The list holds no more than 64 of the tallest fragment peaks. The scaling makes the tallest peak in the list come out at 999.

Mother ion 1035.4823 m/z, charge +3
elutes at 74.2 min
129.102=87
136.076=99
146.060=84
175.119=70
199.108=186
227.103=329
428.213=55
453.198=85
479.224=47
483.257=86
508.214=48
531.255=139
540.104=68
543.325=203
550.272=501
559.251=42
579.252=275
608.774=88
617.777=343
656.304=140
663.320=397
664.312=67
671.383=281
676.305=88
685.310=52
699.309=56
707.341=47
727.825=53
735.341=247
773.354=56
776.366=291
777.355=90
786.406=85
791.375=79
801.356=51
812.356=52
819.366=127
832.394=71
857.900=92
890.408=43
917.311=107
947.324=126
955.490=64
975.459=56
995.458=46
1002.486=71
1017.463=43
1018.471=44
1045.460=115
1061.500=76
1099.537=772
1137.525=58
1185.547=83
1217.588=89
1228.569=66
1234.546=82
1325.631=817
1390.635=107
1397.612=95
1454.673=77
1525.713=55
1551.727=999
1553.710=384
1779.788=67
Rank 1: GVPGSEHAPPPSSW[Trp->Kynurenin]YPEPEPSEDQPSALR (0.85) / something else (0.15)
Mods: oxidation to kynurenine on W14
Formula: C136H198N36O48
Precursor error: +2.9 ppm
Share of listed intensity explained: 73%
Protein: BLOC-1-related complex subunit 6 (Borcs6, Q9D6W8)
Order taken from the database: G1-A8, P10-W14, S21-E22, P25-L28
Fragment assignments: 1551.727 -> y(14), 1325.631 -> y(12), 1099.537 -> y(10), 550.272 -> y(10) 2+, 663.320 -> y(12) 2+, 1553.710 -> b(15), 227.103 -> int PE, 776.366 -> y(14) 2+, 671.383 -> y(6), 579.252 -> int PGSEHA, 735.341 -> b(8), 543.325 -> y(5), 199.108 -> int PE-CO, 656.304 -> int PPPSSW[Trp->Kynurenin], 1390.635 -> b(14), 136.076 -> imm. Y, 857.900 -> y(15) 2+, 777.355 -> b(15) 2+, 129.102 -> a(2), 453.198 -> int PEPE, 786.406 -> y(7), 1185.547 -> y(21) 2+, 1454.673 -> y(13), 832.394 -> b(9), 1002.486 -> y(9), 175.119 -> y(1), 1779.788 -> b(17), 1228.569 -> y(11), 1525.713 -> a(15), 508.214 -> int PGSEH, 890.408 -> b(17) 2+, 559.251 -> int PPSSW[Trp->Kynurenin]

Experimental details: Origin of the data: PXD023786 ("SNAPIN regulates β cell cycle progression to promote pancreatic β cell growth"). Organism(s): Mus musculus. Conditions of this sample: strain: Min6; material: pancreatic beta cell line cells; treatment: anti-Flag pull-down; extract: Flag immunoprecipitation eluate. Digestion of the proteins employed trypsin. How were the spectra acquired? On Orbitrap Fusion Lumos, using HCD.